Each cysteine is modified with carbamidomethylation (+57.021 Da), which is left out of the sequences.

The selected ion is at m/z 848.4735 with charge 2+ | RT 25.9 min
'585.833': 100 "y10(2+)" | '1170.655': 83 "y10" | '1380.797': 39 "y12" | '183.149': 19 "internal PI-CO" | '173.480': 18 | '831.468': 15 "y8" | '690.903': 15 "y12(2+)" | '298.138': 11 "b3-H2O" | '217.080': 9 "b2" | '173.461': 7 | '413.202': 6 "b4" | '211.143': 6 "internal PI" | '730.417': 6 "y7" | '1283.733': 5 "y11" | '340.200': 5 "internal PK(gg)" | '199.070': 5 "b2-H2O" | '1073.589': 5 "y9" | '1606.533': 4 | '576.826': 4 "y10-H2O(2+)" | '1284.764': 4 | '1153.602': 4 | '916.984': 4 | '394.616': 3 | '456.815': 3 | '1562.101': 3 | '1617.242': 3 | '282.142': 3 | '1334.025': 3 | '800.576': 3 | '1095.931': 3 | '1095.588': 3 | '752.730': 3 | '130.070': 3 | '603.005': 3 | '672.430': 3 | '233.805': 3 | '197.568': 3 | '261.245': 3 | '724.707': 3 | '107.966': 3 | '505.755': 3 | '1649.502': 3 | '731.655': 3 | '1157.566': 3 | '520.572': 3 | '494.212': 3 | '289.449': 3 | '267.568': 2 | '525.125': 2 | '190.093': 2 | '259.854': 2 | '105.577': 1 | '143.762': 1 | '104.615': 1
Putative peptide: DTVPIPK(gg)TGLSQLGR (99%)
Modifications: a diglycine remnant of ubiquitin on K7 | Formula: C73H126N22O24 | Theoretical neutral mass: 1694.9315 Da | Precursor mass error: +0.5 ppm | Intensity explained: 73% | Bonds covered: 7 of 14 | Precursor neutral mass: 1694.932 Da

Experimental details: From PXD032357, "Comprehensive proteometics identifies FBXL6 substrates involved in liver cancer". In terms of species, the sample is from Mus musculus. Sample conditions: material: liver tissue; health: tumour-adjacent tissue. The sample was digested using trypsin. MS2 spectra: HCD, acquired on Orbitrap Fusion.